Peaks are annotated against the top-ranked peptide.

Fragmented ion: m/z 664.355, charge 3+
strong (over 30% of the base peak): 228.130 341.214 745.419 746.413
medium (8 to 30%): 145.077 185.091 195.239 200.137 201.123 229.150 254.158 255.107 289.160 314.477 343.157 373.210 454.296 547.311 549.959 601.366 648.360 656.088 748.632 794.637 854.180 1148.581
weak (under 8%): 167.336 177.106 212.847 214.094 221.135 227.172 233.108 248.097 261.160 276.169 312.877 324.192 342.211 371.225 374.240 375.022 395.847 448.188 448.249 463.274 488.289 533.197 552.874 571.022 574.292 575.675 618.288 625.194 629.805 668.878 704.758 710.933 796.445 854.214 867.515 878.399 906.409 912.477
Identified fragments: 276.169 is y2 +TR | 448.249 is y4 +TA | 547.311 is y5 +V | 648.360 is y6 +T | 745.419 is y7 +P | 373.210 is y7++ | 228.130 is b2 +NL | 341.214 is b3 +I | 454.296 is b4 +L | 601.366 is b5 +F | 324.192 is b3-NH3 | 200.137 is a2 | 343.157 is int LGDG | 374.240 is int ILF
Call: NLILFLGDGM[Oxidation]GVPTVTATR [50%]; or NLIIFLGDGM[Oxidation]GVPTVTATR [50%]
I/L variants: identical fragment masses.
Precursor neutral mass: 1990.043 Da

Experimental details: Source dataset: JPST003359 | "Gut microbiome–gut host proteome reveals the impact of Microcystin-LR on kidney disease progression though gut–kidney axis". The proteins underwent trypsin digestion.